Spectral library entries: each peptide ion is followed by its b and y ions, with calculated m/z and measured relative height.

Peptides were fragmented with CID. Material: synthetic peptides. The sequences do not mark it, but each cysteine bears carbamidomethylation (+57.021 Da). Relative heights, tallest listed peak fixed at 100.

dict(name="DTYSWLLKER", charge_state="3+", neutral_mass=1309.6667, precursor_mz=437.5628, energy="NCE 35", m_z=np.array([152.584, 175.119, 216.632, 217.082, 273.174, 304.162, 329.716, 380.145, 422.756, 466.272, 467.177, 504.263, 545.341, 547.803, 568.785, 598.327, 653.257, 658.425, 766.341, 844.504, 879.425]), relInt=np.array([1, 1, 1, 17, 2, 2, 1, 2, 6, 38, 25, 1, 1, 100, 1, 4, 1, 1, 1, 1, 1]), label=["y2^2+", "y1", "y3^2+", "b2", "y4^2+", "y2", "y5^2+", "b3", "y6^2+", "y7^2+", "b4", "b8^2+", "y4", "y8^2+", "b9^2+", "y9^2+", "b5", "y5", "b6", "y6", "b7"])

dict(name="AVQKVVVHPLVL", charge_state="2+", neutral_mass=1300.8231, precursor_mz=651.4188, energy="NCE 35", m_z=np.array([231.170, 299.171, 313.205, 339.221, 344.254, 427.266, 431.269, 438.289, 441.307, 479.795, 502.337, 526.335, 536.337, 566.366, 578.366, 585.872, 625.403, 677.434, 724.472, 776.503, 861.531, 875.571, 958.583, 1003.666, 1071.667, 1131.725, 1170.736]), relInt=np.array([2, 4, 1, 1, 1, 4, 5, 1, 25, 3, 3, 8, 35, 7, 15, 100, 8, 6, 13, 10, 36, 11, 1, 5, 2, 1, 1]), label=["y2", "b3", "b6^2+", "y6^2+", "y3", "b4", "b8^2+", "y8^2+", "y4", "b9^2+", "y9^2+", "b5", "b10^2+", "y10^2+", "y5", "b11^2+", "b6", "y6", "b7", "y7", "b8", "y8", "b9", "y9", "b10", "y10", "b11"])

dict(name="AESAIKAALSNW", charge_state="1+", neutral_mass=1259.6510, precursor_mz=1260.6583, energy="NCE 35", m_z=np.array([359.156, 406.172, 472.240, 519.256, 590.293, 600.335, 661.330, 671.372, 742.409, 789.425, 855.493, 902.509, 942.525, 973.547, 1056.568, 1060.579, 1189.621]), relInt=np.array([2, 1, 16, 1, 1, 14, 2, 51, 59, 46, 92, 16, 52, 6, 100, 42, 2]), label=["b4", "y3", "b5", "y4", "y5", "b6", "y6", "b7", "b8", "y7", "b9", "y8", "b10", "y9", "b11", "y10", "y11"])

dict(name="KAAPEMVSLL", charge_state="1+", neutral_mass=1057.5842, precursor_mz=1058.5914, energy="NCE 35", m_z=np.array([332.218, 368.229, 431.286, 497.272, 562.327, 628.312, 691.370, 727.381, 788.422, 814.413, 859.459, 927.497, 930.496]), relInt=np.array([1, 1, 1, 4, 1, 8, 1, 42, 21, 19, 9, 100, 2]), label=["y3", "b4", "y4", "b5", "y5", "b6", "y6", "b7", "y7", "b8", "y8", "b9", "y9"])

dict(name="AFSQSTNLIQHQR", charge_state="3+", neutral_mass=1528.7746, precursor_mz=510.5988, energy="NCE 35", m_z=np.array([175.119, 219.113, 303.178, 306.145, 341.193, 434.203, 440.236, 521.235, 548.797, 568.295, 612.826, 614.309, 622.283, 656.342, 678.339, 681.379, 729.876, 736.326, 794.463, 849.410, 908.506, 962.494, 1096.586]), relInt=np.array([1, 12, 1, 2, 1, 1, 1, 1, 13, 2, 9, 1, 1, 100, 1, 1, 2, 1, 1, 1, 1, 1, 1]), label=["y1", "b2", "y2", "b3", "y5^2+", "b4", "y3", "b5", "y9^2+", "y4", "y10^2+", "b11^2+", "b6", "y11^2+", "b12^2+", "y5", "y12^2+", "b7", "y6", "b8", "y7", "b9", "y9"])

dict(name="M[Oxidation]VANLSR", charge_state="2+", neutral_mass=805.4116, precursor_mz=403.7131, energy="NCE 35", m_z=np.array([175.119, 245.143, 247.111, 262.151, 280.661, 318.148, 330.195, 375.235, 432.191, 489.278, 545.275, 560.315, 632.307, 659.383]), relInt=np.array([18, 4, 30, 11, 3, 14, 3, 100, 5, 23, 44, 69, 5, 6]), label=["y1", "y4^2+", "b2", "y2", "y5^2+", "b3", "y6^2+", "y3", "b4", "y4", "b5", "y5", "b6", "y6"])

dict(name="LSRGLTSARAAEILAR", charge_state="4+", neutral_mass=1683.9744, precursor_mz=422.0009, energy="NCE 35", m_z=np.array([123.582, 175.119, 179.116, 180.124, 201.123, 207.627, 236.666, 246.156, 264.169, 300.519, 301.187, 314.692, 314.854, 324.198, 336.706, 338.533, 353.209, 357.224, 358.208, 359.240, 362.212, 386.891, 393.727, 405.226, 414.246, 424.586, 443.593, 450.275, 472.324, 480.616, 495.627, 504.295, 507.296, 527.330, 542.815, 601.367, 607.336, 628.378, 636.375, 663.878, 664.886, 672.404, 715.410, 720.420, 742.936, 743.441, 755.939, 786.447, 786.452]), relInt=np.array([1, 3, 1, 6, 1, 1, 4, 25, 2, 1, 12, 5, 5, 1, 1, 1, 4, 1, 1, 43, 3, 13, 4, 12, 2, 1, 2, 2, 10, 1, 5, 2, 1, 12, 6, 1, 100, 3, 1, 30, 32, 1, 1, 1, 1, 1, 1, 1, 1]), label=["y2^2+", "y1", "b3^2+", "y3^2+", "b2", "b4^2+", "y4^2+", "y2", "b5^2+", "y8^3+", "y5^2+", "b6^2+", "b9^3+", "y9^3+", "y6^2+", "b10^3+", "y10^3+", "b3", "b7^2+", "y3", "b11^3+", "y11^3+", "b8^2+", "b12^3+", "b4", "y12^3+", "y13^3+", "y8^2+", "y4", "b14^3+", "y14^3+", "b15^3+", "b10^2+", "b5", "b11^2+", "y5", "b12^2+", "b6", "y12^2+", "b13^2+", "y13^2+", "y6", "b7", "b14^2+", "y14^2+", "y7", "b15^2+", "b8", "y15^2+"])

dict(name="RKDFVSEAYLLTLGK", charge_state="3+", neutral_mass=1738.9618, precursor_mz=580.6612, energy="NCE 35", m_z=np.array([200.619, 204.134, 266.179, 274.153, 285.203, 317.218, 322.721, 323.687, 367.203, 400.230, 404.252, 418.266, 431.725, 439.771, 467.243, 504.292, 531.350, 547.299, 547.808, 548.775, 597.342, 605.317, 644.434, 646.367, 661.859, 712.383, 728.390, 733.399, 768.925, 792.438, 797.435, 807.497, 862.442, 878.535, 933.479, 1007.577, 1094.609, 1096.542, 1193.678, 1209.626, 1340.746, 1536.842]), relInt=np.array([1, 8, 1, 1, 1, 12, 2, 13, 5, 14, 8, 59, 19, 2, 33, 4, 83, 12, 12, 38, 3, 42, 86, 41, 18, 17, 3, 10, 14, 1, 10, 100, 11, 53, 14, 12, 20, 6, 1, 2, 1, 1]), label=["b3^2+", "y2", "y5^2+", "b4^2+", "b2", "y3", "y6^2+", "b5^2+", "b6^2+", "b3", "y7^2+", "y4", "b7^2+", "y8^2+", "b8^2+", "y9^2+", "y5", "b4", "y10^2+", "b9^2+", "y11^2+", "b10^2+", "y6", "b5", "b11^2+", "b12^2+", "y13^2+", "b6", "b13^2+", "y14^2+", "b14^2+", "y7", "b7", "y8", "b8", "y9", "y10", "b9", "y11", "b10", "y12", "b13"])

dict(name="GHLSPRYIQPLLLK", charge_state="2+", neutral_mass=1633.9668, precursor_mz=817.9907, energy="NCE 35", m_z=np.array([260.197, 308.172, 373.281, 395.204, 406.214, 486.365, 492.257, 494.315, 526.785, 572.366, 575.312, 583.418, 620.892, 631.854, 648.358, 664.408, 688.396, 711.476, 720.951, 744.938, 789.480, 811.421, 824.560, 924.505, 987.624, 1052.564, 1143.725, 1149.616, 1240.778, 1262.700, 1327.810, 1375.784, 1440.894, 1488.869]), relInt=np.array([6, 7, 8, 5, 1, 2, 1, 2, 25, 4, 24, 31, 2, 72, 4, 5, 100, 8, 11, 68, 32, 2, 1, 14, 4, 72, 2, 3, 8, 24, 10, 28, 3, 9]), label=["y2", "b3", "y3", "b4", "b7^2+", "y4", "b5", "y8^2+", "b9^2+", "y9^2+", "b10^2+", "y5", "y10^2+", "b11^2+", "b6", "y11^2+", "b12^2+", "y6", "y12^2+", "b13^2+", "y13^2+", "b7", "y7", "b8", "y8", "b9", "y9", "b10", "y10", "b11", "y11", "b12", "y12", "b13"])

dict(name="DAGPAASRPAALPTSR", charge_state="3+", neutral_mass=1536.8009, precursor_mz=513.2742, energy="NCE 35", m_z=np.array([175.119, 182.103, 187.071, 230.629, 244.093, 262.151, 287.171, 341.146, 358.208, 363.680, 406.735, 412.183, 412.206, 447.725, 460.251, 483.220, 483.244, 484.785, 528.301, 539.786, 563.820, 570.252, 573.336, 588.312, 599.339, 638.836, 644.373, 647.865, 676.376, 711.894, 715.410, 726.353, 812.462, 894.443, 965.480, 1078.564]), relInt=np.array([1, 1, 7, 4, 6, 1, 1, 2, 1, 7, 8, 8, 8, 3, 24, 19, 19, 10, 66, 22, 28, 3, 2, 1, 16, 1, 3, 54, 100, 1, 1, 3, 7, 1, 1, 1]), label=["y1", "y3^2+", "b2", "y4^2+", "b3", "y2", "y5^2+", "b4", "y7^2+", "b8^2+", "y8^2+", "b5", "b9^2+", "b10^2+", "y4", "b6", "b11^2+", "y9^2+", "y10^2+", "b12^2+", "y11^2+", "b7", "y5", "b13^2+", "y12^2+", "b14^2+", "y6", "y13^2+", "y14^2+", "y15^2+", "y7", "b8", "y8", "b10", "b11", "b12"])

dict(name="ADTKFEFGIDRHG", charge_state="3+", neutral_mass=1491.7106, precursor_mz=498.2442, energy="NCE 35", m_z=np.array([185.103, 187.071, 213.098, 242.617, 282.145, 288.119, 299.159, 327.670, 346.666, 369.199, 401.204, 416.214, 420.200, 448.711, 465.725, 484.226, 505.253, 539.259, 563.282, 597.310, 603.307, 640.817, 653.831, 654.332, 692.325, 709.347, 711.344, 801.400, 839.393, 896.415, 930.443, 1009.499, 1077.511, 1124.526, 1205.606]), relInt=np.array([9, 4, 2, 2, 1, 1, 10, 10, 1, 6, 18, 2, 2, 3, 3, 30, 1, 42, 1, 24, 9, 8, 100, 100, 9, 3, 16, 4, 2, 8, 1, 1, 1, 1, 1]), label=["y3^2+", "b2", "y2", "y4^2+", "b5^2+", "b3", "y5^2+", "y6^2+", "b6^2+", "y3", "y7^2+", "b4", "b7^2+", "b8^2+", "y8^2+", "y4", "b9^2+", "y9^2+", "b5", "y5", "y10^2+", "b11^2+", "y11^2+", "y6", "b6", "b12^2+", "y12^2+", "y7", "b7", "b8", "y8", "b9", "y9", "b10", "y10"])

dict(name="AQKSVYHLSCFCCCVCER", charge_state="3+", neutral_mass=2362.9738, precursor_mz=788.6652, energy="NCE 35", m_z=np.array([232.600, 282.134, 304.162, 328.198, 339.184, 362.149, 407.714, 415.230, 442.165, 464.192, 464.256, 507.772, 514.298, 522.180, 563.261, 595.714, 661.322, 675.729, 677.362, 719.245, 723.291, 741.337, 775.787, 814.421, 821.352, 844.317, 883.322, 901.367, 925.849, 927.505, 950.902, 975.383, 1014.537, 1018.899, 1030.917, 1043.353, 1082.946, 1095.438, 1174.567, 1190.421, 1321.636, 1350.452, 1437.484, 1481.666, 1550.568, 1687.627]), relInt=np.array([1, 2, 4, 2, 1, 2, 6, 4, 4, 19, 19, 7, 6, 8, 12, 8, 13, 16, 9, 11, 27, 16, 16, 14, 9, 26, 30, 8, 19, 10, 12, 17, 7, 100, 6, 25, 91, 8, 4, 13, 3, 9, 15, 1, 5, 1]), label=["y3^2+", "y4^2+", "y2", "b3", "b6^2+", "y5^2+", "b7^2+", "b4", "y6^2+", "y3", "b8^2+", "b9^2+", "b5", "y7^2+", "y4", "y8^2+", "b11^2+", "y9^2+", "b6", "y10^2+", "y5", "b12^2+", "y11^2+", "b7", "b13^2+", "y12^2+", "y6", "b14^2+", "y13^2+", "b8", "b15^2+", "y14^2+", "b9", "y15^2+", "b16^2+", "y7", "y16^2+", "b17^2+", "b10", "y8", "b11", "y9", "y10", "b12", "y11", "y12"])

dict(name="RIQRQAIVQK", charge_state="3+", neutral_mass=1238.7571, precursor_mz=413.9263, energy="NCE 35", m_z=np.array([147.113, 244.166, 270.192, 275.171, 277.680, 341.709, 343.713, 374.240, 377.228, 398.251, 421.764, 433.770, 483.304, 485.793, 487.324, 542.335, 547.333, 554.352, 558.361, 682.411, 686.420, 753.448, 842.521, 866.532, 965.600]), relInt=np.array([9, 1, 1, 2, 5, 3, 1, 3, 8, 13, 1, 28, 90, 4, 3, 4, 100, 2, 3, 1, 1, 1, 1, 1, 1]), label=["y1", "y4^2+", "b2", "y2", "b4^2+", "b5^2+", "y6^2+", "y3", "b6^2+", "b3", "y7^2+", "b7^2+", "b8^2+", "y8^2+", "y4", "y9^2+", "b9^2+", "b4", "y5", "b5", "y6", "b6", "y7", "b7", "b8"])